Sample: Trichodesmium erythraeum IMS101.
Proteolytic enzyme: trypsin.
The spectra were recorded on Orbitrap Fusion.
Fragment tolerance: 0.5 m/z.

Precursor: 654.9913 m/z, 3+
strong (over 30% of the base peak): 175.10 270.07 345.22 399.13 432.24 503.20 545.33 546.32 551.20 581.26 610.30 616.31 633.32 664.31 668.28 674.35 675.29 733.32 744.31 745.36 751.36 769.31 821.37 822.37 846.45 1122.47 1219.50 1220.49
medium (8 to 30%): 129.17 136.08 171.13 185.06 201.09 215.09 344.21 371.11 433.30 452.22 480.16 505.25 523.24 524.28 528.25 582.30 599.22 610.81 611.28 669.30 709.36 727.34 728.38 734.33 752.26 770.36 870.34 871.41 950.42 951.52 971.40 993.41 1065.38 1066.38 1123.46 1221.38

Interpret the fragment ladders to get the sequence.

The precursor at m/z 654.9913 with charge 3+ has a neutral mass of 1961.952 Da.

Reading from the C-terminal end, the y series starts at water plus a proton (19.018):
y1 175.10: +156.08 = R
y3 345.22: +170.12 = a mass that would fit A + V, or G + L/I
y4 432.24: +87.02 = S
y5 545.33: +113.09 = L/I
y6 674.35: +129.02 = E
y7 821.37: +147.02 = F
y8 950.42: +129.05 = E
y9 1065.38: +114.96 = D
y10 1122.47: +57.09 = G
y11 1219.50: +97.03 = P
From the last y ion to the whole peptide (MH+): 743.46 = unidentified residues

Starting from a proton (1.007), the b series reads from the N-terminus:
b? 503.20: +502.19 = unidentified residues
b? 616.31: +113.11 = L/I
b? 744.31: +128.00 = K/Q

Result: (502.19 Da)L(K/Q)PGDEFELS(170.12 Da)R, incomplete where a mass is shown. Mass does not tell L from I, so L stands for either.

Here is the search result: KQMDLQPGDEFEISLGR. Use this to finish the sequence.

502.19 Da is KQMD, whose residues add up to 502.221.
170.12 Da is LG, whose residues add up to 170.106.
Whole peptide: calculated 1961.952 Da, measured 1961.952.

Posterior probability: 99%
Marked peaks: 129.17 b2^2, 175.10 y1, 215.09 y2-NH3, 345.22 y3, 371.11 b3-NH3, 432.24 y4, 433.30 y4+i, 503.20 b4, 524.28 y9-H2O^2, 528.25 y5-NH3, 545.33 y5, 546.32 y5+i, 599.22 b5-NH3, 610.30 y11^2, 616.31 b5, 674.35 y6, 727.34 b6-NH3, 744.31 b6, 821.37 y7, 950.42 y8, 1065.38 y9, 1122.47 y10, 1123.46 y10+i, 1219.50 y11